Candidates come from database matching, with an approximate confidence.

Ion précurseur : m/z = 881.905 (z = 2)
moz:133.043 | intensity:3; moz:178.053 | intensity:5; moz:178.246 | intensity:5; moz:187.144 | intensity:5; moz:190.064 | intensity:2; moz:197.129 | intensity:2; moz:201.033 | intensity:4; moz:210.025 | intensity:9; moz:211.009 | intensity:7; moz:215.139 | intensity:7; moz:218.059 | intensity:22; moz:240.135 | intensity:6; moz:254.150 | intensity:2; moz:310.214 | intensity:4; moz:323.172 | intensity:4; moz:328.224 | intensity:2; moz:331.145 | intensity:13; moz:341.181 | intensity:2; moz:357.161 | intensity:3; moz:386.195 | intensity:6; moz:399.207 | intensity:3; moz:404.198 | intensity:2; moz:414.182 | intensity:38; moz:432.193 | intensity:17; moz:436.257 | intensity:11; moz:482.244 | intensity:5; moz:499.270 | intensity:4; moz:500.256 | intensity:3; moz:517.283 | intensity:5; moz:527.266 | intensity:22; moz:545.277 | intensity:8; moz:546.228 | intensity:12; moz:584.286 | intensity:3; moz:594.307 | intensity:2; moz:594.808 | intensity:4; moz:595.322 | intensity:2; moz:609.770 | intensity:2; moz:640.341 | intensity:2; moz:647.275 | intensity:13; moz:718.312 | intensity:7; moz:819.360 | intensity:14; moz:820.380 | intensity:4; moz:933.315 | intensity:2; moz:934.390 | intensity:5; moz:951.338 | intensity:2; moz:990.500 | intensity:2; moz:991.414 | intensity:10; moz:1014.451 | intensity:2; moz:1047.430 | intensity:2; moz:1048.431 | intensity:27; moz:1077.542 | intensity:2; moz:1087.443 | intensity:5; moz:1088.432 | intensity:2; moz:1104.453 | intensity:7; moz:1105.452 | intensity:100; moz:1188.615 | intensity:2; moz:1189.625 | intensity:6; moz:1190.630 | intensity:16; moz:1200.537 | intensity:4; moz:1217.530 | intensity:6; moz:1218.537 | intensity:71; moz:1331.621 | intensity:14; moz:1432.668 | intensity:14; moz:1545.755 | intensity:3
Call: GC(+57.02)ITIIGGGDTATC(+57.02)C(+57.02)AK(+8.01) (confidence 0.99)
Mods: carbamidomethylation on C2, carbamidomethylation on C14, carbamidomethylation on C15 and a heavy SILAC label on K17; Formula: C63[13C]6H119N19[15N]2O26S3; Matched intensity: 77%; Bond coverage: 13 of 16; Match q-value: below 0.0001; Source protein: Phosphoglycerate kinase 1 (PGK1, P00558); Protein positions: 366-382; Order not fixed by the main ion series: G1-C2, C15-K17
Fragment matches: 386.195 is y3 +C(+57.02)AK(+8.01), 546.228 is y4 +C(+57.02), 647.275 is y5 +T, 718.312 is y6 +A, 819.360 is y7 +T, 934.390 is y8 +D, 991.414 is y9 +G, 1048.431 is y10 +G, 1105.452 is y11 +G, 1218.537 is y12 +I, 609.770 is y12++, 1331.621 is y13 +I, 1432.668 is y14 +T, 1545.755 is y15 +I, 218.059 is b2 +GC(+57.02), 331.145 is b3 +I, 432.193 is b4 +T, 545.277 is b5 +I, 1087.443 is y11-H2O, 1088.432 is y11-NH3, 1200.537 is y12-H2O, 414.182 is b4-H2O, 527.266 is b5-H2O, 190.064 is a2, 404.198 is a4, 517.283 is a5, 187.144 is IT-CO internal, 197.129 is IT-H2O internal, 215.139 is IT internal, 310.214 is ITI-H2O internal, 328.224 is ITI internal, 133.043 is Imm-C(cam)

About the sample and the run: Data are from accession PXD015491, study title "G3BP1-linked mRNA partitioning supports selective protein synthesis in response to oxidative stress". The material is from Homo sapiens. Sample details: strain: PC-3; material: cells; extract: streptavidin pull-down of APEX-biotinylated proteins; silac mix: light empty-vector APEX control and heavy APEX-G3BP1. The digest was prepared with trypsin. MS instrument: Orbitrap Fusion Lumos | fragmentation: HCD.